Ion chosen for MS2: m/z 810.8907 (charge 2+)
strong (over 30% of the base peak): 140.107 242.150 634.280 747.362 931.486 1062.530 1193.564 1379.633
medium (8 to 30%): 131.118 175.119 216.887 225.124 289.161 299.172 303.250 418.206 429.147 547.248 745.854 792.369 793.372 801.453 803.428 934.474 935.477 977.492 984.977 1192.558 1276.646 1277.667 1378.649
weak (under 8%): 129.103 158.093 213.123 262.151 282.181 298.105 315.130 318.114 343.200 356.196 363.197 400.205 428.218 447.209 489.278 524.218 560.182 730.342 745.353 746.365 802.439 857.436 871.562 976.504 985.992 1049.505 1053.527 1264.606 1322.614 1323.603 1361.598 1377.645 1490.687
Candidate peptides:
#1 LQGEMMK[Propionyl]LSEENR [fairly high]
Mods: propionylation on K7
Calculated mass: 1619.7647 Da
Matched intensity: 55%
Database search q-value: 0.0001
Protein match: Vesicle-associated membrane protein-associated protein A (VAPA, Q9P0L0)
Location: 182-194
Observed mass: 1619.767 Da
Order taken from the database: L1-Q2
Fragment ions:
175.119: y1
289.161: y2
418.206: y3
547.248: y4
634.280: y5
747.362: y6
931.486: y7
1062.530: y8
1193.564: y9
1322.614: y10
1379.633: y11
242.150: b2
299.172: b3
428.218: b4
158.093: y1-NH3
730.342: y6-NH3
225.124: b2-NH3
315.130: internal QGE
318.114: internal GEM
447.209: internal MMK[Propionyl]

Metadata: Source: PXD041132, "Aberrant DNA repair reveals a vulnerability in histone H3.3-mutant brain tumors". Source species: Homo sapiens. Proteins were cut into peptides with trypsin. Precursors were fragmented using HCD; instrument: Q Exactive HF.